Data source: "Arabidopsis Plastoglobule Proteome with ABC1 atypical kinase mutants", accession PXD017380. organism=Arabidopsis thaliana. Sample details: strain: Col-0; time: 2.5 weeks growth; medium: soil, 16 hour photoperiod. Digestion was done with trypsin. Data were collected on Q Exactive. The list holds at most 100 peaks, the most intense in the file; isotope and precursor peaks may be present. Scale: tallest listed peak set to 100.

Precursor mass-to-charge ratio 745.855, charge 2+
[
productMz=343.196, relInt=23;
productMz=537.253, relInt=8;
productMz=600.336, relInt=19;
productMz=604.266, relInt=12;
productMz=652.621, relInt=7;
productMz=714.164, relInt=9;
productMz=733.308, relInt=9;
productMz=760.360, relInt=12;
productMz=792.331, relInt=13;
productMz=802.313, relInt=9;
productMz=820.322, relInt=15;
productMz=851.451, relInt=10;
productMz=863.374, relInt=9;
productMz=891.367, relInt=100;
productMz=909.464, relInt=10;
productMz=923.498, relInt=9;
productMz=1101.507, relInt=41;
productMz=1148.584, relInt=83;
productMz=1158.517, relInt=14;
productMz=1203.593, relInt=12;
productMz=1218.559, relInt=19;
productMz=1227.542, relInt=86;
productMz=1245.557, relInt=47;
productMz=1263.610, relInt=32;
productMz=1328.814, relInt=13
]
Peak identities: 600.336 [y6], 909.464 [y9 +THA], 1203.593 [y11 +YM], 820.322 [b7], 891.367 [b8 +A], 1101.507 [b10 +PL], 1158.517 [b11 +G], 1245.557 [b12 +S], 802.313 [b7-H2O], 1227.542 [b12-H2O], 792.331 [a7], 863.374 [a8]
Rank 1: SAEYMTHAPLGSLN
Match probability: 0.99
Not ruled out: n/a
Modifications: none | Calculated mass: 1489.6871 Da | Share of listed intensity explained: 60% | Source protein: Photosystem II CP43 reaction center protein (psbC, P56778) | Species: Arabidopsis thaliana | Observed mass: 1489.695 Da | Termini: one end was not made by the enzyme